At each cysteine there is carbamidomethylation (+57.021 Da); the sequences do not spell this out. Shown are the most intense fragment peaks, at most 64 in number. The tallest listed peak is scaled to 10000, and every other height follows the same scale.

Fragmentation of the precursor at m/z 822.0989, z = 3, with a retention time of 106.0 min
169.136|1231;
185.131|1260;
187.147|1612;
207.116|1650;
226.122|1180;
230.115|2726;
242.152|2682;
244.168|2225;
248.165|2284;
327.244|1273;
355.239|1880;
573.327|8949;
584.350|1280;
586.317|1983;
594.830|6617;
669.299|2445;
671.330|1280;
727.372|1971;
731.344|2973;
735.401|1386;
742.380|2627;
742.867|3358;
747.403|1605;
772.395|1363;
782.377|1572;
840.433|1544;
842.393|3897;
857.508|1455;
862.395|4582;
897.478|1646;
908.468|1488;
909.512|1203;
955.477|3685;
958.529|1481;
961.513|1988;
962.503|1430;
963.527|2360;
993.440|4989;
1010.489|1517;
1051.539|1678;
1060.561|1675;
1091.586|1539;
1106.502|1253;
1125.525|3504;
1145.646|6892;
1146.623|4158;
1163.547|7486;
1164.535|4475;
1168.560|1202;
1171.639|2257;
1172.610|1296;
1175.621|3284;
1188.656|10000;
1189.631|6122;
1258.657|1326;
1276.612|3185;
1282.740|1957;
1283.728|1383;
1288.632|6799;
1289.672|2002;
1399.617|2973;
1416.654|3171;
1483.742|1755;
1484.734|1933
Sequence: KDCEVVMMIGLPGAGK[Carbamyl]TTWVTK
Chance of being right: 80%
Could also be: KDCEVVMMIGLPGAGKTTWVTK[Carbamyl] - 10%
The peaks do not settle the modification site.
Taxon: Homo sapiens
Annotated peaks for the leading candidate:
169.136|1231 <?>;
185.131|1260 <?>;
187.147|1612 <?>;
207.116|1650 <?>;
226.122|1180 <b2-H2O>;
230.115|2726 <?>;
242.152|2682 <?>;
244.168|2225 <?>;
248.165|2284 <y2>;
327.244|1273 <?>;
355.239|1880 <?>;
573.327|8949 <?>;
584.350|1280 <?>;
586.317|1983 <y11-NH3++>;
594.830|6617 <y11++>;
669.299|2445 <?>;
671.330|1280 <?>;
727.372|1971 <?>;
731.344|2973 <b6>;
735.401|1386 <y6>;
742.380|2627 <?>;
742.867|3358 <b14-NH3++>;
747.403|1605 <?>;
772.395|1363 <?>;
782.377|1572 <?>;
840.433|1544 <?>;
842.393|3897 <?>;
857.508|1455 <?>;
862.395|4582 <b7>;
897.478|1646 <?>;
908.468|1488 <y17-NH3++>;
909.512|1203 <?>;
955.477|3685 <?>;
958.529|1481 <?>;
961.513|1988 <?>;
962.503|1430 <?>;
963.527|2360 <y8>;
993.440|4989 <b8>;
1010.489|1517 <?>;
1051.539|1678 <?>;
1060.561|1675 <?>;
1091.586|1539 <y10>;
1106.502|1253 <b9>;
1125.525|3504 <?>;
1145.646|6892 <?>;
1146.623|4158 <?>;
1163.547|7486 <b10>;
1164.535|4475 <?>;
1168.560|1202 <y21++>;
1171.639|2257 <y11-NH3>;
1172.610|1296 <?>;
1175.621|3284 <?>;
1188.656|10000 <y11>;
1189.631|6122 <?>;
1258.657|1326 <?>;
1276.612|3185 <b11>;
1282.740|1957 <?>;
1283.728|1383 <y12-H2O>;
1288.632|6799 <?>;
1289.672|2002 <?>;
1399.617|2973 <?>;
1416.654|3171 <?>;
1483.742|1755 <b14-H2O>;
1484.734|1933 <b14-H2O 13C>

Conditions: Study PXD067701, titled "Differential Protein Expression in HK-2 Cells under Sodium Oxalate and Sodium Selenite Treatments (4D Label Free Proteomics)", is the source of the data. Species sampled: Homo sapiens. Recorded for this sample: strain: HK-2; material: cells; treatment: sodium oxalate. Protease for the digest: trypsin. How were the spectra acquired? On Q Exactive, using HCD.